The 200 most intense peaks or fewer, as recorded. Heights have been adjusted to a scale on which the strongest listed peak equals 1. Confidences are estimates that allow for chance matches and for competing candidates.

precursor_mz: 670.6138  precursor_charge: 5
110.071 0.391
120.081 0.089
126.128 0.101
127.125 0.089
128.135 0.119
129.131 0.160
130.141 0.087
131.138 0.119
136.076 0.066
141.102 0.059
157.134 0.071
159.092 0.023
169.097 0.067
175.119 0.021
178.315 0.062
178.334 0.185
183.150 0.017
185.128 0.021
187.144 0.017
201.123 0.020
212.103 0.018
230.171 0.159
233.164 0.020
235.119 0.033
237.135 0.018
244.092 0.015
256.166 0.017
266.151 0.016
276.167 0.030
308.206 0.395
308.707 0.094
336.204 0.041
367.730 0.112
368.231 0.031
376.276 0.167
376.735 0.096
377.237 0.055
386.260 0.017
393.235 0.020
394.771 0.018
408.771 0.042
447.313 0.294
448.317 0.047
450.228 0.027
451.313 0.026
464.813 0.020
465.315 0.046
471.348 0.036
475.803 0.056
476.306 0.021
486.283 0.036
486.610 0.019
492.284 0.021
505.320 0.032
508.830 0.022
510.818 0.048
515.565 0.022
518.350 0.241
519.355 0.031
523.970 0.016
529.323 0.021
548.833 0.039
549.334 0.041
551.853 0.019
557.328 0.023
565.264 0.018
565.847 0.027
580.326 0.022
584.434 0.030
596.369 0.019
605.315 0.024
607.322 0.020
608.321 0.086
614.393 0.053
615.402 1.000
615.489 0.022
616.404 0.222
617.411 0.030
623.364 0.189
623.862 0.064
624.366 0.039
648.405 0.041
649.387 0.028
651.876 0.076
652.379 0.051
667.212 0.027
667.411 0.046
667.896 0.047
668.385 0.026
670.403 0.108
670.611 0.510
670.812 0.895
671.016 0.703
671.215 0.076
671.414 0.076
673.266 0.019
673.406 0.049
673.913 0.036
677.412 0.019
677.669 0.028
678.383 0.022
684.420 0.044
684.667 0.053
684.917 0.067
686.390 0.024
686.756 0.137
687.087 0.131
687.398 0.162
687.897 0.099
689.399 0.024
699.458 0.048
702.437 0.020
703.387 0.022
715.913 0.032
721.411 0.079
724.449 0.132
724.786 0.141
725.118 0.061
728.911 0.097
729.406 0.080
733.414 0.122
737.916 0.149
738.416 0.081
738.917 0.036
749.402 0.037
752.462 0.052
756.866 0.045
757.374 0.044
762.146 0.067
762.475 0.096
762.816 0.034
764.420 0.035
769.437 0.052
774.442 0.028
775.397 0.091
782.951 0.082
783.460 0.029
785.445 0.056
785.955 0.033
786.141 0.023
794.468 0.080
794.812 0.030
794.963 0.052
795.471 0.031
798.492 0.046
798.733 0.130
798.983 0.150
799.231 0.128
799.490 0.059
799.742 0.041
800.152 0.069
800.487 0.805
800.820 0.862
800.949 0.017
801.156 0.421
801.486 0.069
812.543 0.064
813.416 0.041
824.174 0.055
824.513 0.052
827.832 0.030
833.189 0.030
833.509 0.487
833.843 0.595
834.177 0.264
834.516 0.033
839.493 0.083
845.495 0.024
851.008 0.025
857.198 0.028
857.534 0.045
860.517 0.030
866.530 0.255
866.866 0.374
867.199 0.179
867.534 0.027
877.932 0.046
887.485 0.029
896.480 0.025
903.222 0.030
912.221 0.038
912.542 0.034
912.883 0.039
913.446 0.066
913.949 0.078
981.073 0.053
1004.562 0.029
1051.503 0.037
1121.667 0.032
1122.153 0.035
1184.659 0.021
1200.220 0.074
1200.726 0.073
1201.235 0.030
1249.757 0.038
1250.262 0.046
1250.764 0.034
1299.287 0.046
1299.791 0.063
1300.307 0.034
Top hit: (tmt)-GK(tmt)ATISNDGATILK(tmt)LLDVVHPAAK(tmt) - 99%
Molecular formula: C140[13C]16H266N34[15N]4O41
Calculated monoisotopic mass: 3348.0316 Da
Intensity explained: 74%
Backbone bonds with an ion: 20 of 23
Protein match: T-complex protein 1 subunit eta (CCT7, Q99832)
Observed mass: 3348.033 Da
Stretches of unproven order: G1-T4
Annotation: y4+ = 615.402; parent^5 iso1 = 670.812; b17+++ iso1 = 800.820; b17+++ = 800.487; parent^5 iso2 = 671.016; b18+++ iso1 = 833.843; parent^5 = 670.611; b18+++ = 833.509; b17+++ iso2 = 801.156; y4++ = 308.206; Imm-H = 110.071; b19+++ iso1 = 866.866; y2+ = 447.313; b18+++ iso2 = 834.177; b19+++ = 866.530; y3+ = 518.350; y4+ iso1 = 616.404; b8++ = 623.364; b19+++ iso2 = 867.199; y1+ = 376.276; b10++ = 687.398; reporter = 129.131; whole tag = 230.171; b11++ = 737.916; b15+++ iso1 = 724.786; b14+++ = 686.756; b15+++ = 724.449; b14+++ iso1 = 687.087; reporter = 131.138; reporter = 128.135; reporter = 126.128; b10++ iso1 = 687.897; b11-H2O++ = 728.911; y5++ = 376.735; b16+++ iso1 = 762.475; y4++ iso1 = 308.707; reporter = 127.125; reporter = 130.141; b11++ iso1 = 738.416; b12++ = 794.468; parent^5 iso3 = 671.215; b9++ = 651.876; b17++ = 1200.220; b17++ iso1 = 1200.726; b17+++ iso3 = 801.486; int. PA = 169.097; b16+++ = 762.146; b8++ iso1 = 623.862; b19++ iso1 = 1299.791; b15+++ iso2 = 725.118; int. PA-CO = 141.102; y7++ = 475.803; b12-H2O++ = 785.445; y5++ iso1 = 377.237; y5+ = 752.462; b12++ iso1 = 794.963; b9++ iso1 = 652.379; int. K(tmt)LLD = 699.458; y2+ iso1 = 448.317; b19++ = 1299.287; parent-NH3^5 iso1 = 667.411; b5++ = 465.315; b18++ iso1 = 1250.262; b4++ = 408.771; int. VVH = 336.204; b8++ iso2 = 624.366; b18++ = 1249.757; b20+++ = 912.221; b11++ iso2 = 738.917; int. LK(tmt) = 471.348; b16+++ iso2 = 762.816; b18++ iso2 = 1250.764; int. HP = 235.119; b18+++ iso3 = 834.516; y3+ iso1 = 519.355; b12++ iso2 = 795.471; y4+ iso2 = 617.411; int. ILK(tmt) = 584.434; b17++ iso2 = 1201.235; b19+++ iso3 = 867.534; b7++ = 565.847; parent-NH3^5 = 667.212; b13++ = 851.008; b6++ = 508.830; b10-H2O++ = 678.383; y7++ iso1 = 476.306; int. IS = 201.123; int. VH = 237.135; int. DGA = 244.092

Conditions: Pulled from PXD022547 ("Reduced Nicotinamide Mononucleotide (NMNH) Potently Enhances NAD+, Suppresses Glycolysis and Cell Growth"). The origin of the sample is Homo sapiens. Sample conditions: material: cultured cells. Proteolytic enzyme: trypsin. Instrument and fragmentation method: Orbitrap Fusion Lumos, HCD.